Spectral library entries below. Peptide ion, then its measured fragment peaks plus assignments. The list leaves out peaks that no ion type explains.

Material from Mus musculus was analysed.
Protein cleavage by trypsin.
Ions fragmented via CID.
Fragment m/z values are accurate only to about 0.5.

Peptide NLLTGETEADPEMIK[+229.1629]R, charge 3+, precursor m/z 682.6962
228.16 4 "b2"
341.26 9 "b3"
425.32 2 "b4-NH3"
442.35 6 "b4"
501.99 22 "y6++"
559.69 9 "y7++"
607.32 20 "y14+++"
628.34 2 "b6"
710.30 16 "y10++"
774.78 6 "y11++"
803.36 55 "y12++"
853.89 100 "y13++"
910.43 63 "y14++"
P(correct): 0.99

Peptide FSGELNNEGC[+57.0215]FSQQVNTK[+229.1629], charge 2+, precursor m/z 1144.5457
376.29 8 "y1"
477.38 15 "y2"
574.45 11 "y3-NH3"
591.31 44 "y3"
631.45 5 "b6-NH3"
690.45 42 "y4"
745.30 9 "b7-NH3"
800.43 5 "y5-H2O"
818.53 47 "y5"
819.59 5 "y5 isotope"
873.32 5 "b8-H2O"
874.43 11 "b8-NH3"
878.03 13 "y13++"
891.38 14 "b8"
929.50 15 "y6-NH3"
934.64 14 "y14++"
946.61 33 "y6"
948.38 5 "b9"
1016.52 7 "y7-NH3"
1027.51 16 "y16++"
1033.62 66 "y7"
1062.24 9 "y17-H2O++"
1091.50 15 "b10-NH3"
1162.70 8 "y8-H2O"
1180.67 40 "y8"
1238.46 10 "b11-NH3"
1255.44 13 "b11"
1325.62 5 "b12-NH3"
1340.80 30 "y9"
1342.49 13 "b12"
1380.79 9 "y10-NH3"
1397.74 100 "y10"
1453.55 11 "b13-NH3"
1470.68 13 "b13"
1508.68 10 "y11-H2O"
1526.79 27 "y11"
1581.60 11 "b14-NH3"
1598.68 14 "b14"
1640.75 25 "y12"
1697.77 18 "b15"
1754.79 25 "y13"
1794.75 4 "b16-NH3"
1811.67 10 "b16"
1912.93 7 "b17"
P(correct): 0.99